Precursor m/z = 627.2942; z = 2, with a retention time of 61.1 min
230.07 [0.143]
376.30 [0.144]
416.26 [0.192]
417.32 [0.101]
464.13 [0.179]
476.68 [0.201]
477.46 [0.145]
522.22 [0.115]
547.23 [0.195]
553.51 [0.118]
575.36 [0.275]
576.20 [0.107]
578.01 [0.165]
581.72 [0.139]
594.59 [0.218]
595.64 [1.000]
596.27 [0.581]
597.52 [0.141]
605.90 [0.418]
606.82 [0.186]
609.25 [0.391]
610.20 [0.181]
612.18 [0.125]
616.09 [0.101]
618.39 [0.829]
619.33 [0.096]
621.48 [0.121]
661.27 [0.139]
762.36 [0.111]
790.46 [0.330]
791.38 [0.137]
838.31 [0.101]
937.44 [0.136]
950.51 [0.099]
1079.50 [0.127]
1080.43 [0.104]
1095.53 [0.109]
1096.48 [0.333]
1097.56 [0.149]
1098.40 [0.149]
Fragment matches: y3 +C[Carbamidomethyl]ER (464.13) | y6 +MNE (838.31) | y7 +V (937.44) | b2 +[TMT6plex]-SV (416.26) | b3 +M (547.23) | b4 +N (661.27) | b5 +E (790.46) | b6 +C[Carbamidomethyl] (950.51) | b7 +E (1079.50) | a5 (762.36) | prec-H2O++ (618.39) | b5 iso1 (791.38) | b7 iso1 (1080.43)
First choice: [TMT6plex]-SVMNEC[Carbamidomethyl]ER (0.99)
Modified residues: a TMT 6/10/11-plex tag on the N-terminus and carbamidomethylation on C6 | Error: -0.4 ppm | Intensity explained: 31% | Bond coverage: 7 of 7 | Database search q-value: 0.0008 | Protein: KAT8 regulatory NSL complex subunit 3 (KANSL3, Q9P2N6) | Location: 98-105 | Species: Homo sapiens | Neutral mass: 1252.574 Da | Order not fixed by the main ion series: none

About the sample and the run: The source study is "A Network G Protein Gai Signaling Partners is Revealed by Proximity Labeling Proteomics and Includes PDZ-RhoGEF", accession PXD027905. Biological source: Homo sapiens. The study used BioID2 proximity labeling in intact cells to find proteins that selectively interact with the GTP-bound (active) form of Gαi1. Biotinylated proteins from cells expressing BioID2-tagged Gαi1 constructs, including a constitutively active mutant, were compared by TMT 10-plex quantitative proteomics. All conditions are multiplexed in one pooled, fractionated sample. The proteins were cleaved with trypsin. Precursors were fragmented using CID; instrument: Orbitrap Fusion. Fragments were measured at unit resolution, so match them within 0.5 m/z.